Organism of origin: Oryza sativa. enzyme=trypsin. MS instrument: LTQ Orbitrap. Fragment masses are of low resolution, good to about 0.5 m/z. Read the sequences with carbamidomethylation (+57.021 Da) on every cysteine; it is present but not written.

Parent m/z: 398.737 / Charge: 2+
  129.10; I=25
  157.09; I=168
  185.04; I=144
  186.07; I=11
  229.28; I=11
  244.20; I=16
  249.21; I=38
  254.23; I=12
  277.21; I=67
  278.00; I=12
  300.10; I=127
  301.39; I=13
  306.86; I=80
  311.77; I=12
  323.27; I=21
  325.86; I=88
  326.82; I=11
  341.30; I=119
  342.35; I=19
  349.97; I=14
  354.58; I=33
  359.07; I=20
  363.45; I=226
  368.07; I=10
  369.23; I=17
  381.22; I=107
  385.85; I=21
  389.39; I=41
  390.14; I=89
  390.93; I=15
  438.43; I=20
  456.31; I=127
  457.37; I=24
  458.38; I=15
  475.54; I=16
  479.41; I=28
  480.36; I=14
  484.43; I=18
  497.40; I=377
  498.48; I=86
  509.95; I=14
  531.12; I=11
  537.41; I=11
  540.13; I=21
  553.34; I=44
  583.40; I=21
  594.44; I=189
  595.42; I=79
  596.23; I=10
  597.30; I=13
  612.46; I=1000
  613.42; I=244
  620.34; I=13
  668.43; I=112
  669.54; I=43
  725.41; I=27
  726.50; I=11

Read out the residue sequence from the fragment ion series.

A precursor at m/z 398.737 with charge 2+ means a neutral mass of 795.459 Da.

With water plus a proton (19.018) as the starting point, the y ladder from the C-terminus reads:
y? 341.30: +322.28 = unidentified residues
y? 497.40: +156.10 = R
y? 612.46: +115.06 = D
y? 725.41: +112.95 = L/I
Subtracting the last y ion from MH+: 71.06 = A

b series read N-terminus first; origin at a proton (1.007):
b2 185.04: +184.03 = a gap that fits A + L/I, or P + S (order open)
b3 300.10: +115.06 = D
b4 456.31: +156.21 = R
b5 553.34: +97.03 = P
Last b -> MH+ - H2O (whole peptide): 225.12 = a gap that fits K/Q + P (order open)

That gives ALDRP<225.12>; these steps do not settle the rest. Leu and Ile weigh the same, so both are written L.

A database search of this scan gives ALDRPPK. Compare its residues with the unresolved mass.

225.12 Da is PK, whose residues add up to 225.148.
The peptide's calculated mass is 795.460 Da.

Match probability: 0.99
Assignments:
mz,ion
129.10,y1-H2O
157.09,a2
185.04,b2
249.21,y4(2+)
300.10,b3
306.86,y5(2+)
323.27,y3-H2O
325.86,b6(2+)
341.30,y3
363.45,y6(2+)
456.31,b4
457.37,b4 13C
479.41,y4-H2O
497.40,y4
498.48,y4 13C
553.34,b5
594.44,y5-H2O
612.46,y5
613.42,y5 13C
725.41,y6
726.50,y6 13C